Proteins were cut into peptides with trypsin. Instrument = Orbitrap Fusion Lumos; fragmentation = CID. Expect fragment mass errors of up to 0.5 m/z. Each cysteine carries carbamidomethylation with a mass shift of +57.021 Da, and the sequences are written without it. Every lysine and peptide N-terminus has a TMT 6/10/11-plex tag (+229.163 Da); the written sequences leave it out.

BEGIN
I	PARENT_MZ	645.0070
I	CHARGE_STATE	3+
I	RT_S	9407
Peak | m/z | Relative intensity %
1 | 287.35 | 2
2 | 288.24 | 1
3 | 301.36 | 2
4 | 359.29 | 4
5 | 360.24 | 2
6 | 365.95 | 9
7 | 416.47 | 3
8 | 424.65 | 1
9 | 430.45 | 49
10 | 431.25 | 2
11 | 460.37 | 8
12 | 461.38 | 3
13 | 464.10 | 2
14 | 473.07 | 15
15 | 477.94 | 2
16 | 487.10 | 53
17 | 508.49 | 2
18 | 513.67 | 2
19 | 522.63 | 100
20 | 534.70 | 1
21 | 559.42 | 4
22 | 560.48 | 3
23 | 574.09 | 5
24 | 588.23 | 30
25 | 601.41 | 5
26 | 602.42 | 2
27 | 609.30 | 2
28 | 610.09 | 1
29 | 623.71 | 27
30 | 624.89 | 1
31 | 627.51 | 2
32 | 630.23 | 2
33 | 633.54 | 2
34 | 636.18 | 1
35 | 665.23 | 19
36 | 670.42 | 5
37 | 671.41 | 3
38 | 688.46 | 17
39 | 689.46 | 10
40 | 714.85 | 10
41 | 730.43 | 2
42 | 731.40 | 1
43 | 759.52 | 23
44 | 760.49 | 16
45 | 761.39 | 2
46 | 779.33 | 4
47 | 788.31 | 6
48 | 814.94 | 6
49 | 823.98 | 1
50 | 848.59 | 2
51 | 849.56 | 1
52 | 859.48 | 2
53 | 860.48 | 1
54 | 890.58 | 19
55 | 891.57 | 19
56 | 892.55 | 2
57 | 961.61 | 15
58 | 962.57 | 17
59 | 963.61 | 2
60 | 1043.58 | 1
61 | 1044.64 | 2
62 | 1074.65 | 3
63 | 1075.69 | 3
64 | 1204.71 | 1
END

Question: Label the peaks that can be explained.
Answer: y3 at 359.29; y4 at 460.37; y5 at 559.42; y6 at 688.46; y7 at 759.52; y8 at 890.58; y9 at 961.61; y10 at 1074.65; b3 at 601.41; b3 2+ at 301.36; b4 2+ at 365.95; b5 at 859.48; b5 2+ at 430.45; b6 2+ at 487.10; b7 at 1043.58; b7 2+ at 522.63; b8 2+ at 588.23; b9 2+ at 623.71; y6-H2O at 670.42; y4 isotope at 461.38; b5 isotope at 860.48

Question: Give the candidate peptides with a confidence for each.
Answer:
1. FSHEEIAMAT[Formyl]VTALR, probability 0.90

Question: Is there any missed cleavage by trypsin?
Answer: Missed sites: 0.

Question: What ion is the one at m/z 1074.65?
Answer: The identity of the m/z 1074.65 peak is y10: the last 10 residues (IAMATVTALR), charge 1+.

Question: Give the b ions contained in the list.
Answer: b3, b4, b5, b6, b7, b8 and b9.